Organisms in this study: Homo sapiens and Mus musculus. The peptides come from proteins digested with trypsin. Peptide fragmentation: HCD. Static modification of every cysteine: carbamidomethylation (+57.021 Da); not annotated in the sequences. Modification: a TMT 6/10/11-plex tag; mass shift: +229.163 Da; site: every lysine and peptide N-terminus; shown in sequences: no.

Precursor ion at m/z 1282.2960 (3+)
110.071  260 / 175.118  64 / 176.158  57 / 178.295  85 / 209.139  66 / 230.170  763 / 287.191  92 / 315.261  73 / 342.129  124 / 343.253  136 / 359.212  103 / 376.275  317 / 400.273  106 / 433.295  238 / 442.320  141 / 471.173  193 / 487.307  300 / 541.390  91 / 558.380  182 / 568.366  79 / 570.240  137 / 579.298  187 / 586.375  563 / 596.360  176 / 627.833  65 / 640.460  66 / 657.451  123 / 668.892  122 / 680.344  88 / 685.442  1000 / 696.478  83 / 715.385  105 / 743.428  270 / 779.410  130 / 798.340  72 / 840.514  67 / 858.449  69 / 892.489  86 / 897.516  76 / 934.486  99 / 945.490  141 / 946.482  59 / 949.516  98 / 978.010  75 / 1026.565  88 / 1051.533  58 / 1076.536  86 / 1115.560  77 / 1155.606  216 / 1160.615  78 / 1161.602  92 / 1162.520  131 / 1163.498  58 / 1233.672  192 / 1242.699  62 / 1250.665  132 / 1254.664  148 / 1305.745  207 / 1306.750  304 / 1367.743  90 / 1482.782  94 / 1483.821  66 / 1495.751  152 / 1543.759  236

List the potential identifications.
GLSVVPDEEVIDM(+15.99)YEGSHVPLEQMSDFYGK, probability 98%

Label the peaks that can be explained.
376.275 y1; 433.295 y2; 596.360 y3; 743.428 y4; 858.449 y5; 945.490 y6; 1076.536 y7; 1543.759 y11; 287.191 b1; 400.273 b2; 487.307 b3; 586.375 b4; 685.442 b5; 897.516 b7; 1026.565 b8; 1155.606 b9; 1254.664 b10; 1367.743 b11; 1482.782 b12; 568.366 b4-H2O; 558.380 a4; 657.451 a5; 342.129 int. PDE; 471.173 int. PDEE; 570.240 int. PDEEV; 110.071 immonium H; 230.170 cleaved tag

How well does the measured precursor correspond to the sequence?
Error in ppm: +0.9 (calculated m/z 1282.2949).

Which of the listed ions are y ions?
y1, y2, y3, y4, y5, y6, y7 and y11.

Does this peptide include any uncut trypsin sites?
The peptide contains none.

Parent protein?
5'-nucleotidase domain-containing protein 3 (Nt5dc3, Q3UHB1, Mus musculus), residues 174 to 203; it is shared, with other genes numbering 1.